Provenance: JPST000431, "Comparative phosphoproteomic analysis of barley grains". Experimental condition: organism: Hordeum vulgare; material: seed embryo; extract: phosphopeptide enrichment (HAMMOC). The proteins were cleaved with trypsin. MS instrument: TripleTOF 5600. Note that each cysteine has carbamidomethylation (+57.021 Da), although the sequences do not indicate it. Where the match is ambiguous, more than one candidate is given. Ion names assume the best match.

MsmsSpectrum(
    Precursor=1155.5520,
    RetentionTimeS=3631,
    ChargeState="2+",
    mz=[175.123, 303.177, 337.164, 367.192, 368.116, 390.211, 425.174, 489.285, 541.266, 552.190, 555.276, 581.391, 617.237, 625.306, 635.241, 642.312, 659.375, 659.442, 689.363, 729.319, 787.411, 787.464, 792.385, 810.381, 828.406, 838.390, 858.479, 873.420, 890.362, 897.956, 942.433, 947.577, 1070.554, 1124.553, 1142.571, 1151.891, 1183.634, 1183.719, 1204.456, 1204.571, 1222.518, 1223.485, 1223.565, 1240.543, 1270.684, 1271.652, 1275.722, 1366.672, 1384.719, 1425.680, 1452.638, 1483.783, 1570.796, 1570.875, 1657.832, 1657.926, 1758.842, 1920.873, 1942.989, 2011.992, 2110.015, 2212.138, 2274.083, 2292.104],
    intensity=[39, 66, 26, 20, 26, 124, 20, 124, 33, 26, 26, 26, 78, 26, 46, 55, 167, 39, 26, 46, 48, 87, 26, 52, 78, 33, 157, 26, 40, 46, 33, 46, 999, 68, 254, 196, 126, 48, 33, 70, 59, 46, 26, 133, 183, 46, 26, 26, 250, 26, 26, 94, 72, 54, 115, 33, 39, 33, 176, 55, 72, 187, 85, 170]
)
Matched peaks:
- 303.177: y3
- 390.211: y4
- 489.285: y5
- 659.375: y7
- 858.479: y9
- 1070.554: y11
- 1183.634: y12
- 1270.684: y13
- 1384.719: y14
- 1483.783: y15
- 1570.796: y16
- 1657.832: y17
- 1942.989: y20
- 2110.015: y21
- 368.116: b3
- 1240.543: b12
- 1452.638: b14
- 1920.873: b19
- 2011.992: y21-H3PO4
- 367.192: b4-H3PO4
- 555.276: b6-H3PO4
- 635.241: b6-H2O
- 642.312: b7-H3PO4
- 828.406: b9-H3PO4
- 1142.571: b12-H3PO4
- 1222.518: b12-H2O
- 1425.680: b15-H3PO4
Interpretation: SIS[Phospho]PSTSSVNSLPDAQGLVSGAR
Estimated confidence: 0.80
Could also be: S[Phospho]ISPSTSSVNSLPDAQGLVSGAR - 0.20
Observed mass: 2309.089 Da